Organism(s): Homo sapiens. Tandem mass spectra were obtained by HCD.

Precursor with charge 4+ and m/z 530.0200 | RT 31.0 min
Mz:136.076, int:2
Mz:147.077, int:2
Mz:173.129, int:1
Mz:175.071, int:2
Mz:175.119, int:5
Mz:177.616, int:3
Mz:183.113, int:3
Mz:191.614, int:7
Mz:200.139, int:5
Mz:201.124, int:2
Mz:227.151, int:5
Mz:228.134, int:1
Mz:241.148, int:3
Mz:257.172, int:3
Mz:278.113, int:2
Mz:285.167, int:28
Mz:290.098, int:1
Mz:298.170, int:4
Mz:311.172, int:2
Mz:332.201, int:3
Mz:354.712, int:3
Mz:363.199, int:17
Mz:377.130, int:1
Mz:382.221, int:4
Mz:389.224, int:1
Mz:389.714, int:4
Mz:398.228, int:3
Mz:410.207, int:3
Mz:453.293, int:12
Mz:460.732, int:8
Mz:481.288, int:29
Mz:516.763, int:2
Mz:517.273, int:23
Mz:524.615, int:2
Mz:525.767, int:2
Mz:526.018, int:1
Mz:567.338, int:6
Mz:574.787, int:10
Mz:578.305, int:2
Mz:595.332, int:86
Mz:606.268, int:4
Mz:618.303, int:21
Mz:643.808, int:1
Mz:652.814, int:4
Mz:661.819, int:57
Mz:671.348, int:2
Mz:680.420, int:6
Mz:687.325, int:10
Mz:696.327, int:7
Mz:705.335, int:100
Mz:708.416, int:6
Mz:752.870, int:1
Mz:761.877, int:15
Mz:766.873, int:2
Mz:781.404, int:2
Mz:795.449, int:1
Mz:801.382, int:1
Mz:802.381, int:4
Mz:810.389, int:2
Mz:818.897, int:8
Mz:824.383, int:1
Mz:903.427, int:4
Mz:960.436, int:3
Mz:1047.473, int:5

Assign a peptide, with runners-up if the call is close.
RGAPVNISSSDLTGRQDTSR [90%]

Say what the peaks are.
147.077 (int SS-CO), 173.129 (int IS-CO), 175.071 (int SS), 175.119 (y_1), 183.113 (int IS-H2O), 191.614 (b_4²⁺), 200.139 (int NI-CO), 201.124 (int IS), 228.134 (int NI), 241.148 (b_5²⁺), 257.172 (a_3), 285.167 (b_3), 290.098 (int SSD), 298.170 (b_6²⁺), 311.172 (int PVN), 354.712 (b_7²⁺), 363.199 (y_3), 377.130 (int SSSD), 382.221 (b_4), 389.224 (b_8-H2O²⁺), 389.714 (b_8-NH3²⁺), 398.228 (b_8²⁺), 410.207 (y_7²⁺), 453.293 (a_5), 460.732 (y_8²⁺), 481.288 (b_5), 517.273 (y_9²⁺), 525.767 (precursor-NH3⁴⁺), 526.018 (precursor-NH3⁴⁺ 13C), 567.338 (a_6), 574.787 (y_10²⁺), 578.305 (b_6-NH3), 595.332 (b_6), 618.303 (y_11²⁺), 652.814 (y_12-H2O²⁺), 661.819 (y_12²⁺), 680.420 (a_7), 696.327 (y_13-H2O²⁺), 705.335 (y_13²⁺), 708.416 (b_7), 752.870 (y_14-H2O²⁺), 761.877 (y_14²⁺), 795.449 (b_8), 802.381 (y_7-NH3), 810.389 (y_15-NH3²⁺), 818.897 (y_15²⁺), 903.427 (y_8-NH3)

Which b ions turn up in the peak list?
b3, b4, b5, b6, b7 and b8.

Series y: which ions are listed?
y1, y3, y7, y8, y9, y10, y11, y12, y13, y14 and y15.

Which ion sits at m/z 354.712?
m/z: 354.712 | Ion: b_7²⁺ | Description: the first 7 residues (RGAPVNI), charge 2+